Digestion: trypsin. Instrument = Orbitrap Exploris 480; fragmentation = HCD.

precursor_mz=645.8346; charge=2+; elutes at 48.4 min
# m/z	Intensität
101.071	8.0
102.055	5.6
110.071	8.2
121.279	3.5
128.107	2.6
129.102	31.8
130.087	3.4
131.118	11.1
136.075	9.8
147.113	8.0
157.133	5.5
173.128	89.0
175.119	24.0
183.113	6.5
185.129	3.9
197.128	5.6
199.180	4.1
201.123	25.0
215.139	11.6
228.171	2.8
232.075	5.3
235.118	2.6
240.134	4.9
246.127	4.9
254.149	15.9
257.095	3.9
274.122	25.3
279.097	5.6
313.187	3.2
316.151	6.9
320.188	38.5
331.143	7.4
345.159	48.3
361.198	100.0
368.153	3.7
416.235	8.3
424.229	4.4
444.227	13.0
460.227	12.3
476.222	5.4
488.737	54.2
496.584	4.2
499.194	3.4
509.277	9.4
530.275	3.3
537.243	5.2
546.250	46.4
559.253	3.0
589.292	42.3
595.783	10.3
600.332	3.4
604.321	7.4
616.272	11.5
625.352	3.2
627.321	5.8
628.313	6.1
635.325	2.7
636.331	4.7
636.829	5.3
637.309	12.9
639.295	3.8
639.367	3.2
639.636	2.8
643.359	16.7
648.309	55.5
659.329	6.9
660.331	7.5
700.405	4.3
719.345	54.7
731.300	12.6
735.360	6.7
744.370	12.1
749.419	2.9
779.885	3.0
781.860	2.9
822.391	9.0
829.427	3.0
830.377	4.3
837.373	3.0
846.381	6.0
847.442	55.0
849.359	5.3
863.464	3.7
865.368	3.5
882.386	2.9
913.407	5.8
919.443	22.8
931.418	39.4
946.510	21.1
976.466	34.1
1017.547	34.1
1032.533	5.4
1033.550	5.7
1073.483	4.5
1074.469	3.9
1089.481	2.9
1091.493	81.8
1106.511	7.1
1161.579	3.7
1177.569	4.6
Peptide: IC(cam)AVKAPGFGDR
P(correct): 99%
Mods: carbamidomethylation on C2
Elemental formula: C56H91N17O16S
Mass error: -0.3 ppm
Matched intensity: 32%
Cleavages seen: 7 of 11
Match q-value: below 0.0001
Precursor neutral mass: 1289.655 Da
Residues the ladder does not order: P7-D11
Ion assignments:
  175.119 y1
  246.127 a2
  274.122 b2
  331.143 int. C(cam)AV
  345.159 b3
  416.235 a4
  424.229 y8++
  444.227 b4
  476.222 y4-H2O
  509.277 y10++
  589.292 y11++
  625.352 b6-H2O
  636.829 precursor-H2O++
  643.359 b6
  648.309 y6
  719.345 y7
  829.427 y8-H2O
  847.442 y8
  946.510 y9
  1017.547 y10
  1177.569 y11